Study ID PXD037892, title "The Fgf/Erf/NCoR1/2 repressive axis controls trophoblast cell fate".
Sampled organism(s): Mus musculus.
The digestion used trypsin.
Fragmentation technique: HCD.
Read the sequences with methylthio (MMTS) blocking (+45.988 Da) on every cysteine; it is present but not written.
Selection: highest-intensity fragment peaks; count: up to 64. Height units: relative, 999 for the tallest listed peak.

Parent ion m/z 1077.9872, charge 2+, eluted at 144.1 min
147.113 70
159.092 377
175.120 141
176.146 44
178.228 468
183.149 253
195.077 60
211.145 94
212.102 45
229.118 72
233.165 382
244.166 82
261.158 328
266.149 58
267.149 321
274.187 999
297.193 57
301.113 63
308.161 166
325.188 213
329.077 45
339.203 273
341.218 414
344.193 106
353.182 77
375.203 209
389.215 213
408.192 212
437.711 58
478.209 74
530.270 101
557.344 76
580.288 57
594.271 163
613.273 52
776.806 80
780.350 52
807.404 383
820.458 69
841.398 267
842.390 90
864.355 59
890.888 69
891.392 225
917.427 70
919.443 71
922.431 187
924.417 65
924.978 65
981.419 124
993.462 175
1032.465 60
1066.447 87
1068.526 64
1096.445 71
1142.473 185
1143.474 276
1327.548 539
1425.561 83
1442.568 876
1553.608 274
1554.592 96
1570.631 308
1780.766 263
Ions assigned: 274.187 y2 | 1442.568 y13 | 1327.548 y12 | 807.404 y7 | 233.165 a2 | 261.158 b2 | 1570.631 y14 | 1553.608 y14-NH3 | 339.203 int. PIQ | 1780.766 y16 | 183.149 int. PI-CO | 325.188 int. INP | 389.215 y3 | 375.203 b3 | 922.431 y8 | 1142.473 y10 | 993.462 y9 | 175.120 y1 | 211.145 int. PI | 1425.561 y13-NH3 | 776.806 y14-H2O^2 | 890.888 y16^2 | 301.113 int. QN[Deamidated]G | 212.102 int. NP
Peptide candidates:
#1 FINPIQN[Deamidated]GQCADSTMVDVR (confidence 99%)
Mods: deamidation on N7 | Intensity explained: 57% | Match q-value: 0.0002 | Source protein: Transcriptional regulator ATRX (Atrx, Q61687) | Position in protein: 1765-1783 | Organism: Mus musculus | Neutral mass: 2153.960 Da | Residues the ladder does not order: F1-I2, P4-I5, G8-Q9, S13-V16